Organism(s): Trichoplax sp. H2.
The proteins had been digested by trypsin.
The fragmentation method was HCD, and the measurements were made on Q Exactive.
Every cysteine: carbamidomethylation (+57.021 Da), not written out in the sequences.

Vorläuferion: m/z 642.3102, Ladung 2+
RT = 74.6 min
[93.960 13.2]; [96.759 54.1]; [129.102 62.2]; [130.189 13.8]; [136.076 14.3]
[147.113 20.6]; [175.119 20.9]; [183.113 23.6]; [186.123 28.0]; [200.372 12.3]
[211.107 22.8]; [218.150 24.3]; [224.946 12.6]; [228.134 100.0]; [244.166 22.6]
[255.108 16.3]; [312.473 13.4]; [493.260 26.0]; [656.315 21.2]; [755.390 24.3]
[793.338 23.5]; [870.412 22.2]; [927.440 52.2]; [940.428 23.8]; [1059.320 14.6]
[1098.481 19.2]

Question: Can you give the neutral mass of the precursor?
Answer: Multiplying (m/z − 1.00728) by 2 gives a neutral mass of 1282.606 Da.

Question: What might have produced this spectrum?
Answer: INEGDVYGTSTK
Assignment confidence: confident, 99%

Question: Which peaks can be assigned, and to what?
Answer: b2 = 228.134 | y1-H2O = 129.102 | y9 = 927.440 | y5 = 493.260 | y7 = 755.390 | b2-NH3 = 211.107 | y8 = 870.412 | y6 = 656.315 | y1 = 147.113 | Y immonium = 136.076

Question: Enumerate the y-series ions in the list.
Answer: y1, y5, y6, y7, y8 and y9.

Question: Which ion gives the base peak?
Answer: Identity of m/z 228.134: b2 - the first 2 residues (IN), charge 1+.